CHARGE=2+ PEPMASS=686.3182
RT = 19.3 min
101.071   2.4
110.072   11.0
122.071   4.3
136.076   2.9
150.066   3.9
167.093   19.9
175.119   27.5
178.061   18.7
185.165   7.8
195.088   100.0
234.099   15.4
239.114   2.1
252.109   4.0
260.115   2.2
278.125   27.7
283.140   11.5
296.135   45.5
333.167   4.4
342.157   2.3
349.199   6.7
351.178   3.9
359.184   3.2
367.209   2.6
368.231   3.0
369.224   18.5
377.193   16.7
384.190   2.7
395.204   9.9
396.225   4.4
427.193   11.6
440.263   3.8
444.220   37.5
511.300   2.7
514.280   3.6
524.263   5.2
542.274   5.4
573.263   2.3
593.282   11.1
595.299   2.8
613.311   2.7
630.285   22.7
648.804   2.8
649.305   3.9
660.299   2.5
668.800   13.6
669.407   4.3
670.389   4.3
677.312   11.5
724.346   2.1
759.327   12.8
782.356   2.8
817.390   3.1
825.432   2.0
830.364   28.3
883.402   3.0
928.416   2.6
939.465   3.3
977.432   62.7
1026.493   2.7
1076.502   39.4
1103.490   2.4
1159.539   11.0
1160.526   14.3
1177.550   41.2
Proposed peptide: GHTVFAEGEPGDR (0.99)
Mods: none | Calculated mass: 1370.6215 Da | Error: +0.3 ppm | Intensity explained: 76% | Cleavages seen: 9 of 12 | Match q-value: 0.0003 | Protein: CRP-like cAMP-activated global transcriptional regulator (crp, P9WMH3) | Measured neutral mass: 1370.622 Da | Order not shown by the fragments: G1-H2, P10-D12
Fragment ions:
195.088,b2
977.432,y9
296.135,b3
1177.550,y11
1076.502,y10
444.220,y4
830.364,y8
278.125,b3-H2O
175.119,y1
630.285,y6
167.093,a2
377.193,b4-H2O
1160.526,y11-NH3
759.327,y7
427.193,y4-NH3
677.312,parent-H2O^2
110.072,immonium H
1159.539,y11-H2O
395.204,b4
542.274,b5
524.263,b5-H2O
649.305,y12-H2O^2 M+1
514.280,a5
648.804,y12-H2O^2
595.299,b6-H2O
613.311,b6
367.209,a4
928.416,b9
573.263,y5
239.114,int HT
724.346,b7-H2O

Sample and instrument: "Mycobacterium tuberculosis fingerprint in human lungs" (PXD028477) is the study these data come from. The study's record names Homo sapiens and Mycobacterium tuberculosis H37Rv. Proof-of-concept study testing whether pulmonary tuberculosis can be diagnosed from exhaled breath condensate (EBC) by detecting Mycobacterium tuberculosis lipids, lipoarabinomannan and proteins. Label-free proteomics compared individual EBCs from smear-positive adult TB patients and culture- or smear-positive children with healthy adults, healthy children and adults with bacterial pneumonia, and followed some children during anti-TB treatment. The sample: material: exhaled breath condensate; extract: total protein, trypsin digest. Cleavage enzyme: trypsin. Mass spectrometer used: Q Exactive HF-X.